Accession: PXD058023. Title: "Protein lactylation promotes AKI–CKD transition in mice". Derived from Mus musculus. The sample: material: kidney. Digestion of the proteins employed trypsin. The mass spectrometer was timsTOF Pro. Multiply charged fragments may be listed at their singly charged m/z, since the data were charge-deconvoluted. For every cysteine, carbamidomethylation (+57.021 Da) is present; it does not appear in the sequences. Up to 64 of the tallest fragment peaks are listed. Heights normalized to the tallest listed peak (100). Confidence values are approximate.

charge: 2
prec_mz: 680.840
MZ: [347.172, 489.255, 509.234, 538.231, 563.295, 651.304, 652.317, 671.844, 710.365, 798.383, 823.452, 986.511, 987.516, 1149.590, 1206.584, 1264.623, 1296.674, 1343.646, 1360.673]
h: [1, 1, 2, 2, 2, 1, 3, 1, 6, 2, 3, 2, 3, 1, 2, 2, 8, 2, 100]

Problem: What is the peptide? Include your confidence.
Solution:
1. PGGYYLFLQM(ox)R - very strong

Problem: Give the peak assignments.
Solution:
1360.673	precursor
710.365	y5
823.452	y6
563.295	y4
538.231	b5
986.511	y7
798.383	b7
1206.584	y9
651.304	b6
347.172	y5-17^2
671.844	precursor-18^2
1149.590	y8

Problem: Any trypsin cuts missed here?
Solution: Zero missed sites.

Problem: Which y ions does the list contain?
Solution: y4, y5, y6, y7, y8 and y9.

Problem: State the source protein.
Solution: Guanylate-binding protein 2 (Gbp2, Q9Z0E6), residues 428 to 438.

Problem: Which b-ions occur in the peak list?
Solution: b5, b6 and b7.